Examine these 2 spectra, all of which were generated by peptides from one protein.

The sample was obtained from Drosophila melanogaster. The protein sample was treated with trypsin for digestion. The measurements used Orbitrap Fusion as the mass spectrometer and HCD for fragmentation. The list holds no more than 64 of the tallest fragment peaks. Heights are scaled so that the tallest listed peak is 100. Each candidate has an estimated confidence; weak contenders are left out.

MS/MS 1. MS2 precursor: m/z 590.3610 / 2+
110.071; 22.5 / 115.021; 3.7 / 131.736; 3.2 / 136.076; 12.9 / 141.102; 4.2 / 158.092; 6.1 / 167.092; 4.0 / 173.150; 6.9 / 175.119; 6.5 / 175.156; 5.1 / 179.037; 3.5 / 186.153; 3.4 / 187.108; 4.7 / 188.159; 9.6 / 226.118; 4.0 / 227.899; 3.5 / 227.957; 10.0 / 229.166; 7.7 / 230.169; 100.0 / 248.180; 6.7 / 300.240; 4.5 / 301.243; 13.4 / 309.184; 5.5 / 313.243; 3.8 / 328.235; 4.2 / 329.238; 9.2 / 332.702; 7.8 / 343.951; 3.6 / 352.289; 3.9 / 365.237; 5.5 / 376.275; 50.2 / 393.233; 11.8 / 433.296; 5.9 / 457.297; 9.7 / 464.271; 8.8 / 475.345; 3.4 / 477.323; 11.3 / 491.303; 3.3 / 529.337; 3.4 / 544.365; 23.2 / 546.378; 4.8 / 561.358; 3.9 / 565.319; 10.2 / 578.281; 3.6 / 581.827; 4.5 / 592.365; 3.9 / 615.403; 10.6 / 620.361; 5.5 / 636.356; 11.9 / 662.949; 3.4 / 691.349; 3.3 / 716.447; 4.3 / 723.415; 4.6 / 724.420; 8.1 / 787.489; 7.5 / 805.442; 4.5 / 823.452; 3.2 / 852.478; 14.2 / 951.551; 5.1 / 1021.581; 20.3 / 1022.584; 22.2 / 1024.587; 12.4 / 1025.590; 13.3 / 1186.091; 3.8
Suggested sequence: [+229.1629]-YATAPAK[+229.1629] 98%
Peak annotations: 230.169 (intact tag), 376.275 (y1), 544.365 (y3), 136.076 (immonium Y), 636.356 (b4), 393.233 (b1), 615.403 (y4), 565.319 (b3), 464.271 (b2), 787.489 (y6), 365.237 (a1), 716.447 (y5)

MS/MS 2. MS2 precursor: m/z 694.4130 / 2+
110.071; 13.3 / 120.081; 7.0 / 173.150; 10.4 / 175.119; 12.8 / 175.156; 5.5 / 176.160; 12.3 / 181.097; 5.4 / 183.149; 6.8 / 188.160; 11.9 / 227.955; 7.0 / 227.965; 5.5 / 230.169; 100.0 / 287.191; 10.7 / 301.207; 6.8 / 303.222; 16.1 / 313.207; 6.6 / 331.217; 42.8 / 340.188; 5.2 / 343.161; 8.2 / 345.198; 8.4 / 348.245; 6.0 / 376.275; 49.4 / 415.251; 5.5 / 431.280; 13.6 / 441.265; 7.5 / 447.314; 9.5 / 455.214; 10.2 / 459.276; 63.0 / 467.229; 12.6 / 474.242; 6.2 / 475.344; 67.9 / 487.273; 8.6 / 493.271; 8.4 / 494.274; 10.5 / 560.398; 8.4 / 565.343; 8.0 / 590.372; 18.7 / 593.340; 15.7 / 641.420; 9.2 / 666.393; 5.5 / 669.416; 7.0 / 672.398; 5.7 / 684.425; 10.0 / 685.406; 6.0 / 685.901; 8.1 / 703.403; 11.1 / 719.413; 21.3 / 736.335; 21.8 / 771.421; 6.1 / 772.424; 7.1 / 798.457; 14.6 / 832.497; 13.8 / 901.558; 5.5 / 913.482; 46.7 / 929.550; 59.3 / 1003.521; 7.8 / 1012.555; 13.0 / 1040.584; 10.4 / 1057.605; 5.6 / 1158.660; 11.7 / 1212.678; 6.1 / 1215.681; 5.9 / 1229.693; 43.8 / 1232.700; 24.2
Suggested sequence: [+229.1629]-TQPLEDVK[+229.1629] 99%
Peak annotations: 230.169 (intact tag), 475.344 (y2), 459.276 (b2), 929.550 (y6), 376.275 (y1), 913.482 (b6), 331.217 (b1), 719.413 (y4), 590.372 (y3), 303.222 (a1), 798.457 (b5), 832.497 (y5), 431.280 (a2), 1012.555 (b7), 1040.584 (y7-NH3), 455.214 (internal PLED), 641.420 (a4), 685.901 (p-NH3++), 441.265 (b2-H2O), 669.416 (b4), 685.406 (p-H2O++), 1057.605 (y7), 340.188 (internal PLE)

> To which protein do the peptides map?
Protein transport protein Sec31A (Sec31, A0A0B4LEZ1).

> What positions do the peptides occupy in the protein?
TQPLEDVK (159-166), YATAPAK (241-247).

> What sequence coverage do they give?
1% coverage, from 15 of 1260 residues.